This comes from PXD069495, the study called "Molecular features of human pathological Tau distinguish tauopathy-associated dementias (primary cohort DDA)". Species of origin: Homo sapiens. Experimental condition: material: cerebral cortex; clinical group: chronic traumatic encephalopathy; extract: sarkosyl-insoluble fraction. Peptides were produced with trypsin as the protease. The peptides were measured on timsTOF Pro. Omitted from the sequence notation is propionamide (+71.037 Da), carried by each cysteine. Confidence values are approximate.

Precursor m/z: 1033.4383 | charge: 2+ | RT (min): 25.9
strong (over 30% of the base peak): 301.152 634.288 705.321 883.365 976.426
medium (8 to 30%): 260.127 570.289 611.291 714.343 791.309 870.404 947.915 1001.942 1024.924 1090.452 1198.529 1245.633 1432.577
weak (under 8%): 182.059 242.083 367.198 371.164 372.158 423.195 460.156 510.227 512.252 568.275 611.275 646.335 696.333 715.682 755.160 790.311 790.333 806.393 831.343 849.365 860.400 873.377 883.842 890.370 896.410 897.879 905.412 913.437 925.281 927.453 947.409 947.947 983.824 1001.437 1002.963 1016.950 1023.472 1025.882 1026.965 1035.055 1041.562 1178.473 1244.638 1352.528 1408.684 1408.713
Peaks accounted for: 883.365 (y15^2+) | 634.288 (y5) | 976.426 (y8) | 705.321 (y6) | 301.152 (b3) | 1090.452 (b10) | 1024.924 (prec-NH3^2+) | 1432.577 (b13) | 1001.942 (prec-CH4SO^2+ isotope) | 570.289 (y5-CH4SO) | 714.343 (b7) | 1001.437 (prec-CH4SO^2+) | 568.275 (b6-H2O) | 423.195 (y3) | 1352.528 (y11) | 696.333 (b7-H2O) | 1178.473 (y10)
Call: NSVPTSQCSDPCAPNEM[+15.9949]K (probable)
Modifications: oxidation on M17
Mass error: +3.4 ppm
Matched intensity: 59%
Cleavages seen: 7 of 17
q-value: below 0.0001
Protein match: Metabotropic glutamate receptor 3 (GRM3, Q14832)
Residues: 502-519
Species: Homo sapiens
Precursor neutral mass: 2064.862 Da
Residues whose order the peaks leave open: N1-V3, P4-Q7, S9-D10, P11-C12, P14-N15, E16-K18